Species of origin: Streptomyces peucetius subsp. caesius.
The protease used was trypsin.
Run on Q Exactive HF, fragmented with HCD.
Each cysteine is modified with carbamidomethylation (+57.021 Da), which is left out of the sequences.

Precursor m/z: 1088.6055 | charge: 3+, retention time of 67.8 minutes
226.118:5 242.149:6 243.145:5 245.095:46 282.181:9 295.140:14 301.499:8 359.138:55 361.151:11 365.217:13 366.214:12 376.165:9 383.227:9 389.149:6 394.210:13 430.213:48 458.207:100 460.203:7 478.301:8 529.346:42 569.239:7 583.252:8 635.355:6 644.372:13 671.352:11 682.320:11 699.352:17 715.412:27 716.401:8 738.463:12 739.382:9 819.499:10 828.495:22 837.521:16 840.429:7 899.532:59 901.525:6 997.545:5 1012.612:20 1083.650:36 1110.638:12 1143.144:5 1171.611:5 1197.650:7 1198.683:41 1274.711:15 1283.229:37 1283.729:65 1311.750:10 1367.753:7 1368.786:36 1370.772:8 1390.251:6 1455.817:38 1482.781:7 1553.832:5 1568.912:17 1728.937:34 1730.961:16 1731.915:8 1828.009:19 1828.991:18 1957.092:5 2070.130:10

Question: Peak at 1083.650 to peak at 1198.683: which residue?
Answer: Gap 115.033: aspartate (D), residue mass 115.027.

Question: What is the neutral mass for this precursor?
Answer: (m/z − 1.00728) × 3 = 3262.795 Da.

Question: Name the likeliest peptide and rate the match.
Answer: AGIPM[Oxidation]NVPALTINKVCLSGLDAIALADQLIR (confident)

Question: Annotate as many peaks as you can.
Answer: 242.149 [b3] | 243.145 [internal NK] | 245.095 [internal PM[Oxidation]] | 282.181 [internal PAL] | 359.138 [internal PM[Oxidation]N] | 383.227 [internal PALT] | 458.207 [internal PM[Oxidation]NV] | 529.346 [y4] | 583.252 [b6-NH3] | 635.355 [b7-CH4SO] | 644.372 [y5] | 671.352 [a7] | 682.320 [b7-NH3] | 699.352 [b7] | 715.412 [y6] | 828.495 [y7] | 899.532 [y8] | 1012.612 [y9] | 1083.650 [y10] | 1198.683 [y11] | 1274.711 [y24-NH3++] | 1283.229 [y24++] | 1283.729 [y24++ iso1] | 1311.750 [y12] | 1368.786 [y13] | 1455.817 [y14] | 1568.912 [y15] | 1728.937 [y16] | 1828.009 [y17] | 2070.130 [y19]

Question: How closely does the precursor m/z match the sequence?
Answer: Theory gives m/z 1088.6000; the error is then +5.1 ppm.

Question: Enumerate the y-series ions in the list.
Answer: y4, y5, y6, y7, y8, y9, y10, y11, y12, y13, y14, y15, y16, y17, y19 and y24.

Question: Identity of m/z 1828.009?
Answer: You are looking at y17 at m/z 1828.009, which corresponds to the last 17 residues (VCLSGLDAIALADQLIR), charge 1+.

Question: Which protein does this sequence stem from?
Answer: Probable acetyl-CoA acetyltransferase (OGH68_25190, A0ABY6IBR1), residues 78 to 108.